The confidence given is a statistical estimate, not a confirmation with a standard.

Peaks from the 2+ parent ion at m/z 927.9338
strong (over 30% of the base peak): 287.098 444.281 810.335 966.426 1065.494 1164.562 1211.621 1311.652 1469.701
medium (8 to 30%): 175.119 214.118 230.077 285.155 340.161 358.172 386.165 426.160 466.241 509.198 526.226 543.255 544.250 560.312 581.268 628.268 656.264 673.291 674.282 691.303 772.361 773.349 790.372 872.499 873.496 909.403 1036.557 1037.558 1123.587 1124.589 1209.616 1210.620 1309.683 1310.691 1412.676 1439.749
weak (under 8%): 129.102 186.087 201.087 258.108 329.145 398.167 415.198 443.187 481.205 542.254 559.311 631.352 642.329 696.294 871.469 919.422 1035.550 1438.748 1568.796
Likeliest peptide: GD[+57.0215]GVGTFVVGVNDDQYR
ID confidence: very low
Other contenders: [+57.0215]-GDGVGTFVVGVNDDQYR (very low)
Peak annotations, assuming the first: y1+ = 175.119 | VN internal = 214.118 | b2+ = 230.077 | b3+ = 287.098 | D[+57.0215]GV internal = 329.145 | a4+ = 358.172 | b4+ = 386.165 | b5+ = 443.187 | y3+ = 466.241 | b6-H2O+ = 526.226 | y4+ = 581.268 | b7-H2O+ = 673.291 | b7+ = 691.303 | y5+ = 696.294 | b8-H2O+ = 772.361 | b8+ = 790.372 | y6+ = 810.335 | y7+ = 909.403 | parent-NH3++ = 919.422 | y8+ = 966.426 | y9+ = 1065.494 | y10+ = 1164.562 | y12+ = 1412.676 | y13+ = 1469.701

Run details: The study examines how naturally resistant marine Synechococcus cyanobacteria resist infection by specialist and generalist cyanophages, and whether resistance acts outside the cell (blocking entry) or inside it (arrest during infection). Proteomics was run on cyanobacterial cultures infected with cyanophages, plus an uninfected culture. Recorded for this sample: organism: Synechococcus; treatment: cyanophage infection. Peptides were produced with trypsin as the protease. For these measurements the instrument was Q Exactive and fragmentation was done by HCD.